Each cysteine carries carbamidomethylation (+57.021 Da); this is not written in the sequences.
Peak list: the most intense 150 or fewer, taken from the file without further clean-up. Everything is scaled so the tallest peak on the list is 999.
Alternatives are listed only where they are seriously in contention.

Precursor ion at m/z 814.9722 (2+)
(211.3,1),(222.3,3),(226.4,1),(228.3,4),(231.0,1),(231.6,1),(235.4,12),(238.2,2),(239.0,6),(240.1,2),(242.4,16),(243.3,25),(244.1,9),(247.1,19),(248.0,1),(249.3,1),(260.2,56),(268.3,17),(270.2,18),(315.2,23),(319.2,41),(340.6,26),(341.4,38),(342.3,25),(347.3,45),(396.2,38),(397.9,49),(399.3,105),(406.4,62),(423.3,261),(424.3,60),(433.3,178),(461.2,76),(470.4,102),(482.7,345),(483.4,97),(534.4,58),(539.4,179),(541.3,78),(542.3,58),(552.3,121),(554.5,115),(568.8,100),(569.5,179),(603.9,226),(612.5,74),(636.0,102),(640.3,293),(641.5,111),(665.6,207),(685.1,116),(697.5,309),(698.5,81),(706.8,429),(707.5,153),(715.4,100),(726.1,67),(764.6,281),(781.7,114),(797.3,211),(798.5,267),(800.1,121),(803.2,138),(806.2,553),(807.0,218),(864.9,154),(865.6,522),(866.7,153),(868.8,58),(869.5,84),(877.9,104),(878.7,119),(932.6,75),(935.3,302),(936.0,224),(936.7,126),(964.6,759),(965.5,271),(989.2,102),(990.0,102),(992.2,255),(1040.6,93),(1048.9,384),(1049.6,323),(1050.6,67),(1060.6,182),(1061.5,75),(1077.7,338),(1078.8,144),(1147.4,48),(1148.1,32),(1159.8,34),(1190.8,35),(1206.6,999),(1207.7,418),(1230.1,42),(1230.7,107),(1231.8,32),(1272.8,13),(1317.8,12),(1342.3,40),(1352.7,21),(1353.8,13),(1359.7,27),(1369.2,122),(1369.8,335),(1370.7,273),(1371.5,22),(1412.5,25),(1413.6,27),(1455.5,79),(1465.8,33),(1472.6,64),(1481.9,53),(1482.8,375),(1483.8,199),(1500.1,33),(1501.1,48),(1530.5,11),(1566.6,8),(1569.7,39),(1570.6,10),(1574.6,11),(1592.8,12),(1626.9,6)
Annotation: 260.2: y2, 423.3: y3, 665.6: y5, 764.6: y6, 932.6: y8, 1060.6: y10, 1159.8: y11, 1230.7: y12, 1359.7: y13, 399.3: b3, 470.4: b4, 569.5: b5, 640.3: b6, 697.5: b7, 865.6: b9, 433.3: b9(2+), 964.6: b10, 1077.7: b11, 539.4: b11(2+), 1206.6: b12, 603.9: b12(2+), 1369.8: b13, 1482.8: b14, 243.3: y2-NH3, 406.4: y3-NH3, 534.4: y4-H2O, 1352.7: b13-NH3, 1465.8: b14-NH3, 541.3: a5, 612.5: a6, 552.3: y4 or b5-NH3, 806.2: parent-H2O(2+), 424.3: y3 isotope, 698.5: b7 isotope, 866.7: b9 isotope, 965.5: b10 isotope, 1061.5: y10 isotope, 1078.8: b11 isotope, 1207.7: b12 isotope, 1231.8: y12 isotope, 1353.8: b13-NH3 isotope, 1370.7: b13 isotope, 1483.8: b14 isotope
Leading candidate: RIEAVAGPAVLEYLK
Reliability: 0.99
PTMs: none
Theoretical neutral mass: 1627.9297 Da
Mass error: +0.1 ppm
Explained intensity: 57%
Precursor neutral mass: 1627.930 Da
Residues whose order the peaks leave open: R1-I2, P8-A9

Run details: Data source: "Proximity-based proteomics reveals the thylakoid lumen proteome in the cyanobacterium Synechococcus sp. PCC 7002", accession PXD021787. The study's record names Synechococcus sp. and Picosynechococcus sp. PCC 7002. APEX2 proximity labelling was used to map the thylakoid lumen proteome of the cyanobacterium Synechococcus sp. PCC 7002. Biotinylated proteins from cells expressing lumen-targeted PsbU-APEX2 were compared with those from cells expressing cytoplasmic GFP-APEX2 (two independent samples each) by label-free proteomics. Sample conditions: strain: PCC 7002; material: cells; medium: A+ medium, 37 °C, continuous light; treatment: biotin-phenol 2.5 mM 30 min then H2O2 10 mM 1 min (APEX2 labelling); extract: streptavidin enrichment of biotinylated proteins, on-bead trypsin digest. Proteins were proteolysed with trypsin. Instrument = Q Exactive HF-X. Fragment tolerance: 0.5 m/z.